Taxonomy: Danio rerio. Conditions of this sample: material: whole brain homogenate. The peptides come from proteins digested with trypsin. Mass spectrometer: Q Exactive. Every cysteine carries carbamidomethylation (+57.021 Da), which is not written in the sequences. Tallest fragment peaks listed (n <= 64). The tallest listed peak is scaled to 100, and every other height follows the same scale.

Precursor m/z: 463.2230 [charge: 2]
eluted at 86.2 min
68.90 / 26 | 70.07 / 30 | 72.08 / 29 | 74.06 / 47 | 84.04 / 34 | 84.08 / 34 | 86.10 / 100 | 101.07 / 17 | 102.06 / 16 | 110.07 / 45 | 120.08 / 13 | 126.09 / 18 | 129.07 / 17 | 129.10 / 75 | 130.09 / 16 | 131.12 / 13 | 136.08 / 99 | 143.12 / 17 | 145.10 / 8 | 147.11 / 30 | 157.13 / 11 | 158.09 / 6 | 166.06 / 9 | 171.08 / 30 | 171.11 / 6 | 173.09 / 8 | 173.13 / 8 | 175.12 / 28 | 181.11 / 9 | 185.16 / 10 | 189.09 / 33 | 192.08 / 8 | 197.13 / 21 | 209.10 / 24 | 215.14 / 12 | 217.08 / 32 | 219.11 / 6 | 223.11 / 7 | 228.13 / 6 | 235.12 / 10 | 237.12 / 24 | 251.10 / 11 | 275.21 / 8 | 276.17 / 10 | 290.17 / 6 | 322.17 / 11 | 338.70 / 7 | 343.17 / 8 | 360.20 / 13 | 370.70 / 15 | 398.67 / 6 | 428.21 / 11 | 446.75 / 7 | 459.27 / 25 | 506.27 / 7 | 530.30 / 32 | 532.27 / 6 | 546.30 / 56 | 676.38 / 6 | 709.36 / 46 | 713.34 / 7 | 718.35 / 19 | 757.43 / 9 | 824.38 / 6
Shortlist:
1. TDYSVNAR (99%)
Chemical formula: C38H60N12O15 | Calculated monoisotopic mass: 924.4301 Da | Mass error: +1.4 ppm | Share of listed intensity explained: 32% | Backbone bonds with an ion: 6 of 7 | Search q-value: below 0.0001 | Source protein: Apolipoprotein Bb, tandem duplicate 1 isoform X1 (apobb.1, A0A8M2B7H0) | Location: 169-176 | Precursor neutral mass: 924.431 Da
Peak annotations: 72.08 immonium V | 74.06 a1 | 136.08 immonium Y | 158.09 y1-NH3 | 175.12 y1 | 189.09 a2 | 217.08 b2 | 343.17 y3-NH3 | 360.20 y3 | 459.27 y4 | 546.30 y5 | 709.36 y6 | 824.38 y7